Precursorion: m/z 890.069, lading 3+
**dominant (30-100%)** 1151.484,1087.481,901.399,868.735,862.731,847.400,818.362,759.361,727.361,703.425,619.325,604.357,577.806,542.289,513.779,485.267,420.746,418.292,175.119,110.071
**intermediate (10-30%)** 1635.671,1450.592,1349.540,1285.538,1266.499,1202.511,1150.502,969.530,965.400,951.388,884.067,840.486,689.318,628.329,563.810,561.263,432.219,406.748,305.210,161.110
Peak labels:
175.12 → y1
432.22 → y3
561.26 → y4
689.32 → y5
818.36 → y6
965.40 → y7
1151.48 → y8
1266.50 → y9
418.29 → b1
604.36 → b3
703.43 → b4
840.49 → b5
420.75 → b5^2
969.53 → b6
485.27 → b6^2
513.78 → b7^2
542.29 → b8^2
577.81 → b9^2
628.33 → b10^2
759.36 → b12^2
901.40 → y7-CH4SO
1087.48 → y8-CH4SO
1202.51 → y9-CH4SO
1349.54 → y10-CH4SO
1450.59 → y11-CH4SO
1635.67 → y14-CH4SO
619.33 → b10-H2O^2
868.74 → precursor-CH4SO^3
884.07 → precursor-H2O^3
110.07 → H immonium
305.21 → tag ion
Leading candidate: [iTRAQ8plex]-IGEVHEGGATM[Oxidation]DWM[Oxidation]EQEQER
How sure: near certain, 99%
Mods: an iTRAQ 8-plex tag on the N-terminus, oxidation on M11 and oxidation on M14
Molecular formula: C103[13C]7H170N31[15N]O41S2
Explained intensity: 86%
Backbone bonds with an ion: 17 of 19
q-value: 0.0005
From protein: Tr-type G domain-containing protein (PTTT1_LOCUS51965, A0A8J9X7A6)
Position in protein: 60-79
Species: Phaeodactylum tricornutum
Measured neutral mass: 2667.185 Da

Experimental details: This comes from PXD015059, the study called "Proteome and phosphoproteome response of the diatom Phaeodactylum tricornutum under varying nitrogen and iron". The sample analysed here came from Phaeodactylum tricornutum. Sample details: material: cells. Protein digestion was performed with trypsin. Instrument | LTQ Orbitrap Velos.